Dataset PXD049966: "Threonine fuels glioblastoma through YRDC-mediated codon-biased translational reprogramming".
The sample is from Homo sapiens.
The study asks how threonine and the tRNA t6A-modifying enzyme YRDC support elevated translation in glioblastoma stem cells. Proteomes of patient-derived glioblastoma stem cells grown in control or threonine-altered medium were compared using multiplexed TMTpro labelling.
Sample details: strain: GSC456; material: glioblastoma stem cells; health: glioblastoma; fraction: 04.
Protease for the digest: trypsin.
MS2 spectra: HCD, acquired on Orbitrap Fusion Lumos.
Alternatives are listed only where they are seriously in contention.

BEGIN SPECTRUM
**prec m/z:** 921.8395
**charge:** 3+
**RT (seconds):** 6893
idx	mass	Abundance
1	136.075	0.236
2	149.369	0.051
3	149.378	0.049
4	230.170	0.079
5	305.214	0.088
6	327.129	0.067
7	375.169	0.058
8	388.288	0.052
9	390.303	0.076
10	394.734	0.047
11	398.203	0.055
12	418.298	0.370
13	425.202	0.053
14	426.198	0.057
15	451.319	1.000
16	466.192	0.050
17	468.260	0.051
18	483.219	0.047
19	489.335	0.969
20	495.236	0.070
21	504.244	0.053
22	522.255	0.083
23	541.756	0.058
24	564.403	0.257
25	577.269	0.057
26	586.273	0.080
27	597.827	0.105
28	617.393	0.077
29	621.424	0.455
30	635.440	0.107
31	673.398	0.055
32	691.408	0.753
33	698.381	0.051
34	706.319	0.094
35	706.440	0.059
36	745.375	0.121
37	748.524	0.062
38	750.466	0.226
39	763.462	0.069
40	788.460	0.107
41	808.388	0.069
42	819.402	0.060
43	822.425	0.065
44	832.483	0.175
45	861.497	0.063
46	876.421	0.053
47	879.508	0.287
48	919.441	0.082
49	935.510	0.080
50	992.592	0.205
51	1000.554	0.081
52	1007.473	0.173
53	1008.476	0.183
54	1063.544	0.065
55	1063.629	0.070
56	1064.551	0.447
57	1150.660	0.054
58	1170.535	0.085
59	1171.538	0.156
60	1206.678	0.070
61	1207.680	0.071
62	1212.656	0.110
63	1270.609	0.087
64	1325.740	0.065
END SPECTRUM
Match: [+304.2071]-IAW[+15.9949]PPPTELGSSGSALEEGIK[+304.2071] 90%
Modifications: a TMTpro tag on the N-terminus, oxidation on W3 and a TMTpro tag on K21; Formula: C112[13C]14H201N25[15N]4O39; Precursor mass error: -0.8 ppm; Matched intensity: 58%; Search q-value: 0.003; Source protein: LIM domain and actin-binding protein 1 (LIMA1, Q9UHB6); Location: 530-550; Measured neutral mass: 2762.497 Da; Residues the ladder does not order: P5-E8, G10-S12
Identified fragments:
- y1 +K[+304.2071], 451.319
- y2 +I, 564.403
- y3 +G, 621.424
- y4 +E, 750.466
- y5 +E, 879.508
- y6 +L, 992.592
- y7 +A, 1063.629
- y8 +S, 1150.660
- y9 +G, 1207.680
- b1 +[+304.2071]-I, 418.298
- b2 +A, 489.335
- b3 +W[+15.9949], 691.408
- b4 +P, 788.460
- b8, 1212.656
- b9 +L, 1325.740
- y5-H2O, 861.497
- b3-H2O, 673.398
- a1, 390.303
- int PPTE, 425.202
- int PPPTE, 522.255
- cleaved tag, 305.214